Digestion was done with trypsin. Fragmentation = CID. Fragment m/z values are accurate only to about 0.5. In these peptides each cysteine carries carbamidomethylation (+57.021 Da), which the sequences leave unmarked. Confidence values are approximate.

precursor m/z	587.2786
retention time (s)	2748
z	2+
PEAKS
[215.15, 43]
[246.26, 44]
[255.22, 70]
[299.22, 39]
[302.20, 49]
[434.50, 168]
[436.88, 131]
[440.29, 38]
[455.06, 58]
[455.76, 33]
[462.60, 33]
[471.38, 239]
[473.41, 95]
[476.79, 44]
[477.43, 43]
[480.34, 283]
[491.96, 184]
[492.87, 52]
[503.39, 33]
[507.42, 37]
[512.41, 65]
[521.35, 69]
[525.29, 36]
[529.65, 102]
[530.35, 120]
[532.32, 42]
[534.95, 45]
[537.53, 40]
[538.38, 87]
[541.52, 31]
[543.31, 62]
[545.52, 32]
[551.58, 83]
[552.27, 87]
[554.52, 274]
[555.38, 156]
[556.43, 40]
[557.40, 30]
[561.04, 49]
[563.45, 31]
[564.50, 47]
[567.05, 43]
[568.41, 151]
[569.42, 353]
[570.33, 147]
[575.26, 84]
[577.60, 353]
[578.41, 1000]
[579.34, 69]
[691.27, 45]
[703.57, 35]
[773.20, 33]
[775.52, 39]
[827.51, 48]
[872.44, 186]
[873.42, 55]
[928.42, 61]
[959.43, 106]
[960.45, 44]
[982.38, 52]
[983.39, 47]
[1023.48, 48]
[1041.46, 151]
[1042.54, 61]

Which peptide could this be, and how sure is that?
VDSPGYHATLN, probability 99%

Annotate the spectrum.
ion	m/z
b2	215.15
y2	246.26
b3	302.20
y8^2+	436.88
y9-H2O^2+	471.38
y9^2+	480.34
precursor-H2O^2+	578.41
b8	827.51
y8	872.44
y8 M+1	873.42
b9	928.42
y9	959.43
y9 M+1	960.45
b10-H2O	1023.48
b10	1041.46
b10 M+1	1042.54

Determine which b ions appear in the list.
b2, b3, b8, b9 and b10.

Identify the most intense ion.
That peak, m/z 578.41, is precursor-H2O^2+: the whole peptide after loss of water.